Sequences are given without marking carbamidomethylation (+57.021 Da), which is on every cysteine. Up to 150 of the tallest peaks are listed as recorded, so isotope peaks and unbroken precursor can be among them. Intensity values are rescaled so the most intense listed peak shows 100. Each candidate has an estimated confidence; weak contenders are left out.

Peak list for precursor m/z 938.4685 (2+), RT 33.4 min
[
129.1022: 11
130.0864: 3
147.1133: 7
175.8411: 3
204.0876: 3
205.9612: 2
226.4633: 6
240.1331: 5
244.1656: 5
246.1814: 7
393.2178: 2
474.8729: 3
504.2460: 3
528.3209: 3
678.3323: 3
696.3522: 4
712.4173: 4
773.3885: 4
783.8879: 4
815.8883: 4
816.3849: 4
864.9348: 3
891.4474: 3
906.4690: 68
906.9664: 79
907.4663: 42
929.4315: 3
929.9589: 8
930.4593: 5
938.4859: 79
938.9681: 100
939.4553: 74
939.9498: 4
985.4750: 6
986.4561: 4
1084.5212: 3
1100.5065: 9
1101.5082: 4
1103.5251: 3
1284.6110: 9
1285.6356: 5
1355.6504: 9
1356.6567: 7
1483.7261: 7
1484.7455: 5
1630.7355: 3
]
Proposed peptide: GSLVEMRPDDLAAQM(+15.99)VK
Confidence in the match: 0.99
PTMs: oxidation on M15
Molecular formula: C78H134N22O27S2
Bond coverage: 8 of 16
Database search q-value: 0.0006
Precursor neutral mass: 1874.922 Da
Residues the ladder does not order: G1-R7, P8-D9, L11-A12
What each peak is:
mz,ion
129.1022,y1-18
130.0864,y1-17
147.1133,y1
240.1331,b3-18
246.1814,y2
393.2178,y3
504.2460,y4-17
678.3323,b13^2
773.3885,b7
815.8883,b15^2
816.3849,b15^2 M+1
891.4474,y8
906.4690,parent-64^2
906.9664,parent-64^2 M+1
907.4663,parent-64^2 M+2
929.9589,parent-17^2
930.4593,parent-17^2 M+1
985.4750,b9
1100.5065,b10
1101.5082,b10 M+1
1103.5251,y10
1284.6110,b12
1355.6504,b13
1356.6567,b13 M+1
1483.7261,b14
1630.7355,b15

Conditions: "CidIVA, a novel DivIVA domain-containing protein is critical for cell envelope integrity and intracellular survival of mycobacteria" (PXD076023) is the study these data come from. The sample: organism: Mycobacterium smegmatis; material: cell lysate immunoprecipitate; treatment: anti-FLAG pull-down; time: 12 h growth. Digestion of the proteins employed trypsin. Mass spectrometer: orbitrap. Fragmentation method: HCD.